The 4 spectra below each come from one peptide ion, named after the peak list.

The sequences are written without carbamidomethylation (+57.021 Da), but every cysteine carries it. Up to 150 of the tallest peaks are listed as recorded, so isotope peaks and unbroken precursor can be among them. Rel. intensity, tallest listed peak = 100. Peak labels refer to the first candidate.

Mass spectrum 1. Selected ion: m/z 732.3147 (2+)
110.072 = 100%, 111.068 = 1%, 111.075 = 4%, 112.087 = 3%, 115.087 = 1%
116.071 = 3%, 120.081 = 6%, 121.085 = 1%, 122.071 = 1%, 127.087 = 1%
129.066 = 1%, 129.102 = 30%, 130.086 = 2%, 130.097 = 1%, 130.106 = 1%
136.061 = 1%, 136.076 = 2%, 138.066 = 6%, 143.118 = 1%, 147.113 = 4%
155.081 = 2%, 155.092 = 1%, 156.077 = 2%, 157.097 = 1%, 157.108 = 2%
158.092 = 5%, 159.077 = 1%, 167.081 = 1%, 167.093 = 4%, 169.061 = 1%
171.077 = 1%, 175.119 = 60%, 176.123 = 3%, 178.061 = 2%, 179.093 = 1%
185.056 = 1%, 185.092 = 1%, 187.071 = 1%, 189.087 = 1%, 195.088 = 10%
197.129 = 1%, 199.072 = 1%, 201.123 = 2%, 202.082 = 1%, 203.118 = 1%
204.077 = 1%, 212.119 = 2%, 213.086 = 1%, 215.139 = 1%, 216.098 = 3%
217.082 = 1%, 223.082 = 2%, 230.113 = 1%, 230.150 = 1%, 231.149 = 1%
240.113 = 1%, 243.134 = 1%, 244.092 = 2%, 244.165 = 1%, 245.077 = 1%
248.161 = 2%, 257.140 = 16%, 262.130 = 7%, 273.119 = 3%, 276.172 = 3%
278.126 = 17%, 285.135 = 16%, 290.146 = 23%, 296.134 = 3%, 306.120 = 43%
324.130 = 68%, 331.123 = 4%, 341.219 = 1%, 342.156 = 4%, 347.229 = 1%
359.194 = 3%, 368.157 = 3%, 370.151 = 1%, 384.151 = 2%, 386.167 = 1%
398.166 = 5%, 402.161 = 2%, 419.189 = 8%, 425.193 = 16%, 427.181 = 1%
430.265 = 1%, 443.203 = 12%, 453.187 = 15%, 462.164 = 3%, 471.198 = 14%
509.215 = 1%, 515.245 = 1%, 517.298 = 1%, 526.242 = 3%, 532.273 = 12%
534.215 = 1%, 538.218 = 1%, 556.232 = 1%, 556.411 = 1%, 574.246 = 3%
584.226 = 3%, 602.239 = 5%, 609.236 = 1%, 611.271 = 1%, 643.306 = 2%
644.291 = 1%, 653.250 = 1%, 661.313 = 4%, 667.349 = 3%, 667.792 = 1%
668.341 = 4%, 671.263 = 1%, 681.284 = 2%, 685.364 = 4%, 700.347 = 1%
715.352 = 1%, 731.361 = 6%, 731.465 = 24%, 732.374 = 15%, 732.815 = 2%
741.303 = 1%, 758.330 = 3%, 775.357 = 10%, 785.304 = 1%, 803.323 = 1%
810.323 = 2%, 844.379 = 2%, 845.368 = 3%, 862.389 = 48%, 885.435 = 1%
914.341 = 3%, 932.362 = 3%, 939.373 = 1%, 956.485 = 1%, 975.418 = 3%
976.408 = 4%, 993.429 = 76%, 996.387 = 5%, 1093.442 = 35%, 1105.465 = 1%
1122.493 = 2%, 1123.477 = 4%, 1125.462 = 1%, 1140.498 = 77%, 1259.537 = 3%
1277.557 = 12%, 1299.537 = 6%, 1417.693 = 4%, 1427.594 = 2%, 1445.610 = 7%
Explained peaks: 175.12 y1 +R; 290.15 y2 +D; 419.19 y3 +E; 532.27 y4 +I; 661.31 y5 +E; 775.36 y6 +N; 862.39 y7 +S; 993.43 y8 +M; 1140.50 y9 +F; 1277.56 y10 +H; 667.79 y11^2 +G; 187.07 b2 +EG; 324.13 b3 +H; 471.20 b4 +F; 602.24 b5 +M; 402.16 b7^2 +SN; 932.36 b8 +E; 157.11 y1-18; 158.09 y1-17; 273.12 y2-17; 515.25 y4-17; 643.31 y5-18; 644.29 y5-17; 758.33 y6-17; 844.38 y7-18; 845.37 y7-17; 975.42 y8-18; 976.41 y8-17; 1122.49 y9-18; 1123.48 y9-17; 1259.54 y10-18; 169.06 b2-18; 306.12 b3-18; 453.19 b4-18; 584.23 b5-18; 671.26 b6-18; 785.30 b7-18; 914.34 b8-18; 159.08 a2; 296.13 a3; 443.20 a4; 574.25 a5; 167.09 internal GH-28; 195.09 internal GH; 202.08 internal SN; 215.14 internal EI-28; 216.10 internal NE-28; 217.08 internal ED-28; 243.13 internal EI; 244.09 internal NE; 245.08 internal ED; 257.14 internal HF-28; 285.14 internal HF; 331.12 internal SNE; 342.16 internal GHF; 462.16 internal MSNE; 110.07 Imm-H; 112.09 Imm-R-17; 120.08 Imm-F; 111.08 Imm-H M+1; 121.09 Imm-F M+1; 176.12 y1 M+1
Possible identities: {"EGHFMSNEIEDR": "near certain, 99%"}
Cleavages seen: 11 of 11

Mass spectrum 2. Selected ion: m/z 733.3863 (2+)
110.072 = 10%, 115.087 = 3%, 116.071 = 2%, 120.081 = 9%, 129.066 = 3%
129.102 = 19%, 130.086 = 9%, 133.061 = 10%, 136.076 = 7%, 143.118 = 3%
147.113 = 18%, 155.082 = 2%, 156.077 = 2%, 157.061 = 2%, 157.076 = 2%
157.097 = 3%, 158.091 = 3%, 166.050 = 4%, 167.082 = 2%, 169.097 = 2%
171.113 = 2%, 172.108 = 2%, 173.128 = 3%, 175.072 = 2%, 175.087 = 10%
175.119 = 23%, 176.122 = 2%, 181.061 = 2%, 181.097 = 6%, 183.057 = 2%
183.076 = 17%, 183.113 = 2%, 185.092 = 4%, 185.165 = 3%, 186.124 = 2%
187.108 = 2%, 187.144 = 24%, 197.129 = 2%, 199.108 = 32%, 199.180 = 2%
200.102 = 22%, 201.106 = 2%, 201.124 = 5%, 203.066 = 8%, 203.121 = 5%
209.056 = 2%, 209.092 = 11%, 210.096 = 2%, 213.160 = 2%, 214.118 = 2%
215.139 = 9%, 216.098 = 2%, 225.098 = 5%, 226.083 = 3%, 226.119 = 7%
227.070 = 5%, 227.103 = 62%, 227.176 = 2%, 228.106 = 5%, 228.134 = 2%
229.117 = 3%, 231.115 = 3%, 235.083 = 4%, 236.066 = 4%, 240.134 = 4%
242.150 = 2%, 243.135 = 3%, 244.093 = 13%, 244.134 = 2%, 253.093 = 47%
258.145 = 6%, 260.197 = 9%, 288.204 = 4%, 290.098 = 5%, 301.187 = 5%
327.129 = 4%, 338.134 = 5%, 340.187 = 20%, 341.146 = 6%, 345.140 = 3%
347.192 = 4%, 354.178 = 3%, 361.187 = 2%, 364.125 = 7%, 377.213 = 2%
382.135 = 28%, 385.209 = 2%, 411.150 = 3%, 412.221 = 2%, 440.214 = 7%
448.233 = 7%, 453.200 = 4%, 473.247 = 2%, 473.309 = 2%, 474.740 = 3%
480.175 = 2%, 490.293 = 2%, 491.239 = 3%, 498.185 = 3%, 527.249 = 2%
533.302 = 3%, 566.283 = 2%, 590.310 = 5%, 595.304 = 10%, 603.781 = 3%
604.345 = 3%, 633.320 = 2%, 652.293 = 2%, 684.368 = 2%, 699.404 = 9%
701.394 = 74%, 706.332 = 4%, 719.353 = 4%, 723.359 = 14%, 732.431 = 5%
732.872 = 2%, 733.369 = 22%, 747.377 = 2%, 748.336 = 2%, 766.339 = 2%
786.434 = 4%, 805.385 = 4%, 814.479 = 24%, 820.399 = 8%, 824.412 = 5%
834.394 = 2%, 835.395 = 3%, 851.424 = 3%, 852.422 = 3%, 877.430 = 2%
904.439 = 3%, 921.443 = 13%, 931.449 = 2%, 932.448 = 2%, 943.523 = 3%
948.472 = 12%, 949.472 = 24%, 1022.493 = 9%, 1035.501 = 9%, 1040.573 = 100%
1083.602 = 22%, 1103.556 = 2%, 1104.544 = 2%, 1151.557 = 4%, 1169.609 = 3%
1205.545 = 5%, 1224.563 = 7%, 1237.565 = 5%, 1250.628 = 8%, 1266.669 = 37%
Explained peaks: 175.12 y1 +R; 377.21 y3 +TT; 533.30 y5 +GV; 604.35 y6 +A; 701.39 y7 +P; 814.48 y8 +L; 943.52 y9 +E; 1040.57 y10 +P; 1169.61 y11 +E; 1266.67 y12 +P; 200.10 b2 +AQ; 652.29 b6; 158.09 y1-17; 684.37 y7-17; 183.08 b2-17; 172.11 a2; 226.12 internal PAG; 228.13 internal AGV; 240.13 internal GVT-18; 258.15 internal GVT; 340.19 internal PEL; 453.20 internal PEPE; 566.28 internal PEPEL; 176.12 y1 M+1; 201.11 b2 M+1
Possible identities: {"AQPEPELPAGVTTR": "near certain, 99%"}
Cleavages seen: 10 of 13

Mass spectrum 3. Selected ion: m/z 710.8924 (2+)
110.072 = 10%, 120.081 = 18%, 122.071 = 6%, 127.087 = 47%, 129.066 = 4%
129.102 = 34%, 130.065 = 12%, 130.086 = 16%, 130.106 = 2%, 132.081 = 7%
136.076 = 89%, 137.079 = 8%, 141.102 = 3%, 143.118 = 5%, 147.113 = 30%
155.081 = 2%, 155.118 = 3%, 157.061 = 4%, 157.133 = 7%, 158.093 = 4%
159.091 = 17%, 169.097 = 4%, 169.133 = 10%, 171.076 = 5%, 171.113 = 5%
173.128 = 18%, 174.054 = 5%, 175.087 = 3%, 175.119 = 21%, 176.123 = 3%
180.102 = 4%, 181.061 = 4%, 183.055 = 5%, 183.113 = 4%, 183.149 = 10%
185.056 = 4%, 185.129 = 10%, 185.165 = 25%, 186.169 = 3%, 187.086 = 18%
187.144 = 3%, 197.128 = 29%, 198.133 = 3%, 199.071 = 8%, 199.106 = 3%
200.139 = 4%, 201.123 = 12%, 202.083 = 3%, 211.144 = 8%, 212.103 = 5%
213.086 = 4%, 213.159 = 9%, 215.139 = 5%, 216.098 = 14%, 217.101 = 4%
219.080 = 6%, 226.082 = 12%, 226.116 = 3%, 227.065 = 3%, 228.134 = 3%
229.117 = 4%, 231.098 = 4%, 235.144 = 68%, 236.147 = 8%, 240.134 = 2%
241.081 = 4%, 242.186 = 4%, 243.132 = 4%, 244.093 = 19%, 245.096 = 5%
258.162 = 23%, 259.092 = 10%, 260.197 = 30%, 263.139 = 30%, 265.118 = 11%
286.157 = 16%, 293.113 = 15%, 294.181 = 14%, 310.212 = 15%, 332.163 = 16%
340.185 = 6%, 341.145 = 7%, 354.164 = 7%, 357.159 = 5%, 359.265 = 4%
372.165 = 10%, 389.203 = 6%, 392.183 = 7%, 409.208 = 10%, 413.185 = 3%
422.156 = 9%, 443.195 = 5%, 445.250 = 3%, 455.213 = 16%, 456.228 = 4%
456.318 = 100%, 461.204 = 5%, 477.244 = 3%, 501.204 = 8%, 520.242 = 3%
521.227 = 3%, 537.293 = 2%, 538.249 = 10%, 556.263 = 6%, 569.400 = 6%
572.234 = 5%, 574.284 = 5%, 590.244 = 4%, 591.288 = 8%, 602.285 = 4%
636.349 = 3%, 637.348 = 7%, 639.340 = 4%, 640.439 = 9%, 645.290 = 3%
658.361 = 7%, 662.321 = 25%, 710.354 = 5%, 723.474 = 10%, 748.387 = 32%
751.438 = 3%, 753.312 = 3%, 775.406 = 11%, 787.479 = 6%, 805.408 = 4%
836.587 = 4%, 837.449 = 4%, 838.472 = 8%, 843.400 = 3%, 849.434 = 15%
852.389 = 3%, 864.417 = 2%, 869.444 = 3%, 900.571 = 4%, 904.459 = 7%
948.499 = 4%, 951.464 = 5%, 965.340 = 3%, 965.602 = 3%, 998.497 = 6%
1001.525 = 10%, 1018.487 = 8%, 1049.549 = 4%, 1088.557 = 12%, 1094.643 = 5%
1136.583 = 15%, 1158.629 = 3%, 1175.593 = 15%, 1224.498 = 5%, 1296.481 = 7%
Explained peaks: 147.11 y1 +K; 260.20 y2 +I; 359.27 y3 +V; 456.32 y4 +P; 569.40 y5 +I; 640.44 y6 +A; 787.48 y7 +M(ox); 263.14 b2 +VY; 392.18 b3 +E; 521.23 b4 +E; 129.10 y1-18; 130.09 y1-17; 242.19 y2-18; 723.47 y7-64; 965.60 y9-64; 1094.64 y10-64; 235.14 a2; 310.21 internal IPV; 332.16 internal LM(ox)A; 422.16 internal YEE; 445.25 internal LM(ox)AI; 461.20 internal ELM(ox)A; 136.08 Imm-Y; 130.11 y1-18 M+1; 137.08 Imm-Y M+1; 236.15 a2 M+1
Possible identities: {"VYEELM(ox)AIPVIK": "near certain, 99%"}
Cleavages seen: 10 of 11

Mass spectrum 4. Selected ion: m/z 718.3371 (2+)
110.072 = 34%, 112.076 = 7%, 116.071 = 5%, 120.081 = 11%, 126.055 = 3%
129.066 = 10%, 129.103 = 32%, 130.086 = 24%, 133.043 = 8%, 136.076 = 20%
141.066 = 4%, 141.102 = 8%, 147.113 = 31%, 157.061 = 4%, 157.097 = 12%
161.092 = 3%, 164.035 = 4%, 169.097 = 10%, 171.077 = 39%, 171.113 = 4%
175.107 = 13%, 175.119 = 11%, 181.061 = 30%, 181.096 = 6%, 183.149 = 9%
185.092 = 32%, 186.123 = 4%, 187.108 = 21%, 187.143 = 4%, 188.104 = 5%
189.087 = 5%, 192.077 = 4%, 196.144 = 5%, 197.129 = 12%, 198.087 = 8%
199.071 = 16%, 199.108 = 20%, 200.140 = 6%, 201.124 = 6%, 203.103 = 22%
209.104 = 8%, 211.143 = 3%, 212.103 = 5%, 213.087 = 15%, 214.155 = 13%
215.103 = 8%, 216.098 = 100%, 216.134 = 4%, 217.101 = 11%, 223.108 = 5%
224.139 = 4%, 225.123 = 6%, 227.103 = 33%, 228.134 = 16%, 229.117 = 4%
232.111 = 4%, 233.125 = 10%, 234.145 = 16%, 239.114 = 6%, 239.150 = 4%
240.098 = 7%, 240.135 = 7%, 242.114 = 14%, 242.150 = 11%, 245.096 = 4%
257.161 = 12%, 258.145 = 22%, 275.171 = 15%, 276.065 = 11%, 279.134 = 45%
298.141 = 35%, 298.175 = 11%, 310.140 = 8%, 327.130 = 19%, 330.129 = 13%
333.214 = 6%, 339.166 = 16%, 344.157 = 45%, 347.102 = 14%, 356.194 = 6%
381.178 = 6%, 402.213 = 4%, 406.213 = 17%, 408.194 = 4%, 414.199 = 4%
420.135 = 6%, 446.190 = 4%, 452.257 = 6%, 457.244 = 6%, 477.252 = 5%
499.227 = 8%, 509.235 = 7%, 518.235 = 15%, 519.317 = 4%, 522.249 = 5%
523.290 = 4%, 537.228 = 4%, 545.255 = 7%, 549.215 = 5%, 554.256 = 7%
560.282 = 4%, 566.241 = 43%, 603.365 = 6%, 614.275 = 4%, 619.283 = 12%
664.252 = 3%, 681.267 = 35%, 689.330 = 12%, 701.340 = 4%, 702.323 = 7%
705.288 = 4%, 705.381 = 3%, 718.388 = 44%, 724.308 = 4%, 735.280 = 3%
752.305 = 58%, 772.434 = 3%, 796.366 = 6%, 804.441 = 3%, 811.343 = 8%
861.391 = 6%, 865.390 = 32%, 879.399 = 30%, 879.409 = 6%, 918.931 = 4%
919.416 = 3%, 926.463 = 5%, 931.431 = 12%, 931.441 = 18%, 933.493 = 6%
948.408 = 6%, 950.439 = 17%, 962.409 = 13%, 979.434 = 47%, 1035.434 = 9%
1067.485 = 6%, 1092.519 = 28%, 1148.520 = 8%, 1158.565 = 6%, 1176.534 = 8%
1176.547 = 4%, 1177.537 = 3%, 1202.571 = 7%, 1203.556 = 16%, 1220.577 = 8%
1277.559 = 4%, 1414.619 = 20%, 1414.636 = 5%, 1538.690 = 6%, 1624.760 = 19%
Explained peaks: 147.11 y1 +K; 275.17 y2 +Q; 406.21 y3 +M; 566.24 y4 +C; 681.27 y5 +D; 752.31 y6 +A; 865.39 y7 +L; 979.43 y8 +N; 1092.52 y9 +L; 1220.58 y10 +Q; 216.10 b2 +SQ; 344.16 b3 +Q; 457.24 b4 +L; 129.10 y1-18; 130.09 y1-17; 257.16 y2-18; 258.15 y2-17; 549.22 y4-17; 735.28 y6-17; 962.41 y8-17; 1202.57 y10-18; 1203.56 y10-17; 198.09 b2-18; 199.07 b2-17; 327.13 b3-17; 554.26 b5-17; 188.10 a2; 347.10 internal ADC; 356.19 internal QLN; 414.20 internal NLAD; 420.14 internal CMQ; 133.04 Imm-C(cam); 217.10 b2 M+1
Possible identities: {"SQQLNLADCMQK": "near certain, 99%"}
Cleavages seen: 10 of 11

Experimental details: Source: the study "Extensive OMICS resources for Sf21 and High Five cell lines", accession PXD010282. The study's record names Spodoptera frugiperda and Trichoplusia ni. Protein digestion was performed with trypsin. Where isotope peaks gave a fragment's charge, it was converted to its singly charged m/z.